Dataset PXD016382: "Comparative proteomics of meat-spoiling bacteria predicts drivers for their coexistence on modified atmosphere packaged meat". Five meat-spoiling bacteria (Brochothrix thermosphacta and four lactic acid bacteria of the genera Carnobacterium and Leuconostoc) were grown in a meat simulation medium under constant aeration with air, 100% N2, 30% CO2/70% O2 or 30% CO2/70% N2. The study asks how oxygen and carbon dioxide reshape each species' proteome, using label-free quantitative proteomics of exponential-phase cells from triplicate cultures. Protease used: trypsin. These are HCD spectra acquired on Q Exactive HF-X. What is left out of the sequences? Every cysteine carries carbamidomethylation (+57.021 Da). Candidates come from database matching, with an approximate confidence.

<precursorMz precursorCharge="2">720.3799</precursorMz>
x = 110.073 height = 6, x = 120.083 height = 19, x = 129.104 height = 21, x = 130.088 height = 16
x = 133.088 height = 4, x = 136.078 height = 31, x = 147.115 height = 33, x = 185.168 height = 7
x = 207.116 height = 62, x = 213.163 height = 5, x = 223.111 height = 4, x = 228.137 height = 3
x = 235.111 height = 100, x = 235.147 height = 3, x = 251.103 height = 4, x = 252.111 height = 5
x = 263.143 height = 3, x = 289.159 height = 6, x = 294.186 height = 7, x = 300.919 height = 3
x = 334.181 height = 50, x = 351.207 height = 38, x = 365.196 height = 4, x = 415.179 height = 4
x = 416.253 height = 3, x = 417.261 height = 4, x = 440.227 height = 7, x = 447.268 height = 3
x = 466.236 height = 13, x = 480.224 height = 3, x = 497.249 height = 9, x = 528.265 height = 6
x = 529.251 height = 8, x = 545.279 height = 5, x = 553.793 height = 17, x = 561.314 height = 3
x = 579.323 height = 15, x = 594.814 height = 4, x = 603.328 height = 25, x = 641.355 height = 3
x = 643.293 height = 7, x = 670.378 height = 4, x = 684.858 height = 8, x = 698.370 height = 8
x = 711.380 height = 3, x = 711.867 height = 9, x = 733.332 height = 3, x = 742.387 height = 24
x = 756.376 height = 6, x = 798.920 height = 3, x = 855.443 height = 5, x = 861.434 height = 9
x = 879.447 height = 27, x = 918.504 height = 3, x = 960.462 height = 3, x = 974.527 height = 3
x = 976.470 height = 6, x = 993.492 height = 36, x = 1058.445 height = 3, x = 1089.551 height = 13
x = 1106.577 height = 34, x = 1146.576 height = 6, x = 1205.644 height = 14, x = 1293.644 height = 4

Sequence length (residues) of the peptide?
12 amino acid residues.

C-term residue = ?
Lysine, written K.

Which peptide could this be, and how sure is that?
AYVLNHYLDGFK
Assignment confidence: 99%
Lower-ranked matches: -

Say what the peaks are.
235.111: b2
207.116: a2
334.181: b3
351.207: y3
993.492: y8
1106.577: y9
147.115: y1
136.078: Imm-Y
879.447: y7
603.328: y10(2+)
742.387: y6
129.104: y1-H2O
120.083: Imm-F
553.793: y9(2+)
130.088: y1-NH3
579.323: y5
1205.644: y10
1089.551: b9
466.236: y4
497.249: y8(2+)
861.434: b7
711.867: parent-NH3(2+)
698.370: b6
684.858: y11(2+)
529.251: internal-HYLD
185.168: internal-VL-CO
440.227: y7(2+)
294.186: y2
110.073: Imm-H
1146.576: b10
976.470: y8-NH3
528.265: internal-LNHY
545.279: b9(2+)
213.163: internal-VL
252.111: internal-NH
365.196: internal-LNH
415.179: internal-NHY
1293.644: b11
670.378: a6
594.814: y10-NH3(2+)
447.268: b4
228.137: internal-LN
235.147: internal-YV-CO
263.143: internal-YV
974.527: b8
711.380: parent-H2O(2+)
561.314: b5